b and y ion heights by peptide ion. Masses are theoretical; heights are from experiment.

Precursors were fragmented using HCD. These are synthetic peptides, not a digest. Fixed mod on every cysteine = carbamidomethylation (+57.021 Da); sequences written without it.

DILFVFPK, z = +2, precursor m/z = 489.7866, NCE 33
147.113   18 = y1, 229.118   54 = b2, 244.166   100 = y2,
342.202   12 = b3, 375.731   4 = y6^2, 391.234   37 = y3,
489.271   19 = b4, 490.302   32 = y4, 637.371   37 = y5,
750.455   42 = y6

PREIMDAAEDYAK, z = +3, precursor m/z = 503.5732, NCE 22
147.113   6 = y1, 218.150   5 = y2, 248.648   8 = b4^2,
254.161   3 = b2, 313.145   4 = y5^2, 314.168   15 = b5^2,
348.664   23 = y6^2, 371.681   90 = b6^2, 381.213   10 = y3,
383.204   6 = b3, 384.182   19 = y7^2, 407.200   60 = b7^2,
441.696   8 = y8^2, 442.718   18 = b8^2, 496.288   45 = b4,
507.240   10 = b9^2, 564.753   7 = b10^2, 625.283   100 = y5,
627.328   28 = b5, 646.285   2 = b11^2, 681.803   1 = b12^2,
696.320   94 = y6, 706.330   1 = y12^2, 742.355   42 = b6,
767.357   35 = y7, 813.392   38 = b7, 882.384   47 = y8,
884.429   10 = b8, 1013.424   3 = y9

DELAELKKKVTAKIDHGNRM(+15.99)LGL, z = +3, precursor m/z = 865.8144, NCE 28
245.077   100 = b2, 358.161   67 = b3, 360.197   33 = y6^2,
429.198   33 = b4, 457.237   50 = y8^2, 558.241   50 = b5,
663.885   33 = b12^2, 671.325   17 = b6, 721.383   33 = y13^2,
727.932   83 = b13^2, 776.408   33 = y7, 784.475   83 = b14^2,
834.964   17 = y15^2, 841.988   83 = b15^2, 899.012   67 = y16^2,
910.517   50 = b16^2, 913.467   67 = y8, 963.059   50 = y17^2,
1019.601   33 = y18^2, 1028.494   33 = y9, 1084.123   33 = y19^2,
1119.641   33 = y20^2

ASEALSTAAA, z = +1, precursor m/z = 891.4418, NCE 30
159.076   16 = b2, 161.092   7 = y2, 232.129   6 = y3,
288.119   91 = b3, 359.156   100 = b4, 420.209   6 = y5,
472.240   46 = b5, 559.272   13 = b6, 660.320   7 = b7,
731.357   12 = b8

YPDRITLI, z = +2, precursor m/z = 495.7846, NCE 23
132.102   33 = y1, 245.186   36 = y2, 346.234   3 = y3,
373.695   19 = b6^2, 430.237   3 = b7^2, 532.251   10 = b4,
645.336   24 = b5, 746.383   100 = b6, 859.467   68 = b7

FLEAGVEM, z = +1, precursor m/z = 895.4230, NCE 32
150.058   4 = y1, 261.160   100 = b2, 279.101   25 = y2,
378.169   4 = y3, 390.202   72 = b3, 435.191   2 = y4,
461.239   18 = b4, 506.228   8 = y5, 518.261   37 = b5,
617.329   15 = b6, 635.271   4 = y6, 746.372   4 = b7

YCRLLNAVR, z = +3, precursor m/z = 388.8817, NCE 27
175.119   10 = y1, 240.605   4 = b3^2, 274.187   6 = y2,
297.147   4 = b4^2, 345.224   15 = y3, 421.272   19 = y7^2,
459.267   34 = y4, 480.202   9 = b3, 501.287   100 = y8^2,
572.352   5 = y5, 593.286   11 = b4, 685.436   2 = y6,
706.370   4 = b5